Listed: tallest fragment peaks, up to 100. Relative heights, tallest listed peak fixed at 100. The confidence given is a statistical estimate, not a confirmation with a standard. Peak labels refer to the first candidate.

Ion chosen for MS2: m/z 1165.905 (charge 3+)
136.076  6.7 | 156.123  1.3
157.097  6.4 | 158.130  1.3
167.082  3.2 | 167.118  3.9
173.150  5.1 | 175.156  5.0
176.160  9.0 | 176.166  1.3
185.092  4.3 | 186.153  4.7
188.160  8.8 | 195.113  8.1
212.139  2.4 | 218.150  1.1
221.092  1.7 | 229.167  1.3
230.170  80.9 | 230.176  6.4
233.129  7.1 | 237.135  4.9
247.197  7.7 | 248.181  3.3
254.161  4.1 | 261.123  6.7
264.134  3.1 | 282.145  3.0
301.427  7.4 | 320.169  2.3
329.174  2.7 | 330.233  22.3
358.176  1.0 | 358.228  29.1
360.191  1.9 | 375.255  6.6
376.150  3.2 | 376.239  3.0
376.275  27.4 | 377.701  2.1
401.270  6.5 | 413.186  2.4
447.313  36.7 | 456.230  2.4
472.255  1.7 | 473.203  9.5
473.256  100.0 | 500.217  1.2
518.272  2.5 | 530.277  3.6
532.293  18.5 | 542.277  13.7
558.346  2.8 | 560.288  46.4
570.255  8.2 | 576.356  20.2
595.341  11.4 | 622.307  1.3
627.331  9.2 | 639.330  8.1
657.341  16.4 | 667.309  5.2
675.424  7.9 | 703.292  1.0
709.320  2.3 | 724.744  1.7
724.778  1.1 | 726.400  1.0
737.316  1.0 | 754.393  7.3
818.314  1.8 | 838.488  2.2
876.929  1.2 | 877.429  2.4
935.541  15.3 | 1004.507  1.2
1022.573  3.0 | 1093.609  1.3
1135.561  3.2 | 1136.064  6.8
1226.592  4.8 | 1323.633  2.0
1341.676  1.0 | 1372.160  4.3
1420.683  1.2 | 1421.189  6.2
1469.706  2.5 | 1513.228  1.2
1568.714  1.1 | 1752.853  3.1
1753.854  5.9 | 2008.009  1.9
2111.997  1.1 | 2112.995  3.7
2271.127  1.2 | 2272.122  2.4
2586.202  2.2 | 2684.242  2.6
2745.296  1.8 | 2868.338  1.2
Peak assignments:
b2: 473.256
intact tag: 230.170
b3: 560.288
y2: 447.313
b1: 358.228
y1: 376.275
a1: 330.233
y3: 576.356
a3: 532.293
b4: 657.341
y6: 935.541
b3-H2O: 542.277
int(PPYD): 473.203
int(PPPYD): 570.255
b4-H2O: 639.330
int(PP): 195.113
y4: 675.424
b5: 754.393
int(PY-CO): 233.129
y18^2+ iso1: 1136.064
int(PY): 261.123
Imm-Y: 136.076
int(SP-CO): 157.097
y14 iso1: 1753.854
int(PPPPYD): 667.309
b9: 1226.592
int(SP): 185.092
int(PR): 254.161
int(PP-CO): 167.118
y18^2+: 1135.561
int(SP-H2O): 167.082
int(PYD): 376.150
int(SPP-H2O): 264.134
y14: 1752.853
int(SPP): 282.145
y7: 1022.573
y3-H2O: 558.346
int(TYPR): 518.272
y14^2+ iso1: 877.429
b2-NH3: 456.230
int(PPSM): 413.186
y5: 838.488
int(PYV): 360.191
y8: 1093.609
y14^2+: 876.929
int(PPSMS): 500.217
int(PPY): 358.176
a5: 726.400
int(PPYDTY): 737.316
Leading candidate: [+229.1629]-QDSPPPPYDTYPRPPSMSC[+57.0215]ASPYVEAK[+229.1629] [very high, 99%]
Modifications: a TMT 6/10/11-plex tag on the N-terminus, carbamidomethylation on C19 and a TMT 6/10/11-plex tag on K27 | Elemental formula: C150[13C]8H237N35[15N]2O48S2 | Explained intensity: 77% | Bonds covered: 15 of 26 | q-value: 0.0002 | Protein: Connector enhancer of kinase suppressor of ras 2 (Cnksr2, Q80YA9) | Location: 700-726 | Taxon: Mus musculus | Measured neutral mass: 3494.693 Da

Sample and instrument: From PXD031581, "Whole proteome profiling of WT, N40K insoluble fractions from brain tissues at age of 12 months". Sample species: Mus musculus. Protease: trypsin. The peptide ions were fragmented by HCD; the mass spectrometer was Q Exactive HF.